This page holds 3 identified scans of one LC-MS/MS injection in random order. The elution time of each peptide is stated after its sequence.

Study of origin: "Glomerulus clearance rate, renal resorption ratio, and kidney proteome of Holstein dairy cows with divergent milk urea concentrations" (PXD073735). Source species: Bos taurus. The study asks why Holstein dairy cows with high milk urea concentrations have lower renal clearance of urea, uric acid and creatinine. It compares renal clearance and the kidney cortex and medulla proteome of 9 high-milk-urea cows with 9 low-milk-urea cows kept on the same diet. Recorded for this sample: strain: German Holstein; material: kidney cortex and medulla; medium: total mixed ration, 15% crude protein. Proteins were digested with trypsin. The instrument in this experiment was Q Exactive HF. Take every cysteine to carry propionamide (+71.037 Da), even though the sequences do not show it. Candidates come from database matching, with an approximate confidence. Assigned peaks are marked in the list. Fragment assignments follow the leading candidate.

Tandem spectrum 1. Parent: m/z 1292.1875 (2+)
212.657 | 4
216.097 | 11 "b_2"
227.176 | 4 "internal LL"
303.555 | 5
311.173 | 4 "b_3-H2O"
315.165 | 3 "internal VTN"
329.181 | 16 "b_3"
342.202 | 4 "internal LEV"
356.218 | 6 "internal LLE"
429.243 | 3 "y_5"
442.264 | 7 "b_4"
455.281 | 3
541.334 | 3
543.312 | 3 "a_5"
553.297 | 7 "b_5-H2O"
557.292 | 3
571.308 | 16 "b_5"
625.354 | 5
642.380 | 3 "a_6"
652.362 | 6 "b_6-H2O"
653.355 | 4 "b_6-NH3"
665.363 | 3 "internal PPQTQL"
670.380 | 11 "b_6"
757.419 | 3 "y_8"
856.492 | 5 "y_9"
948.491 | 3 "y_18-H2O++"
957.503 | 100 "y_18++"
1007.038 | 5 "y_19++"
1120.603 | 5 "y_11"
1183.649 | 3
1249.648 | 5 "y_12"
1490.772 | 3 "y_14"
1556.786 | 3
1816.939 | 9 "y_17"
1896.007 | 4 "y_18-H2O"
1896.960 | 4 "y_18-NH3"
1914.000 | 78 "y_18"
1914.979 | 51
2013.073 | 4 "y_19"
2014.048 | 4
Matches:
  SQLLEVPPQTQLEYTVTNLAGGPK: very strong
Eluted at 79.1 min

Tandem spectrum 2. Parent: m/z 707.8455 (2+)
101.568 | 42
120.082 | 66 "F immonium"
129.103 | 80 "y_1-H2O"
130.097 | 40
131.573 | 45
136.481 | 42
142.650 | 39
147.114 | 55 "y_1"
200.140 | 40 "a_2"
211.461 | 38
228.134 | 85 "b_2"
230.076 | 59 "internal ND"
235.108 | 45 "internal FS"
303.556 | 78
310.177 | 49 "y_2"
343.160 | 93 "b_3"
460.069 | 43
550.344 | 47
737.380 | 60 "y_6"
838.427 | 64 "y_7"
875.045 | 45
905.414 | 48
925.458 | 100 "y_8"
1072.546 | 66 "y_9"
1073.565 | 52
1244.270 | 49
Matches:
  INDFSTVNDVYK: very strong
Eluted at 47.7 min

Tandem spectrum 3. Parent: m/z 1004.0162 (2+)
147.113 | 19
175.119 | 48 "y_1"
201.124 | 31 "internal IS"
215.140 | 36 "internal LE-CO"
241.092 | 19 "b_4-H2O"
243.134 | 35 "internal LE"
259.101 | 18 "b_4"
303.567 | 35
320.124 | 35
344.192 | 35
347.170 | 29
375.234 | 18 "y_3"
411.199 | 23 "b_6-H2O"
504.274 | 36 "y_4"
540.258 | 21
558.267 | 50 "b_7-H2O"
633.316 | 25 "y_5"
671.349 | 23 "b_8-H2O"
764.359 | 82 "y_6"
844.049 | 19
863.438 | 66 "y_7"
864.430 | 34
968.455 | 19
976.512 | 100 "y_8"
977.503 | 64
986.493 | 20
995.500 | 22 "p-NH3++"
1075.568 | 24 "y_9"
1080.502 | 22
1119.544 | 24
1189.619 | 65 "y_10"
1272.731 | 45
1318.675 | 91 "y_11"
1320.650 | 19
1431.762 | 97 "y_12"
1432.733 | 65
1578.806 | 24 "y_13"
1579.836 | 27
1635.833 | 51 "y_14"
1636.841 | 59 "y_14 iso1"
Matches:
  GGSGLGFLENVLVMEEISR: very strong
Eluted at 82.6 min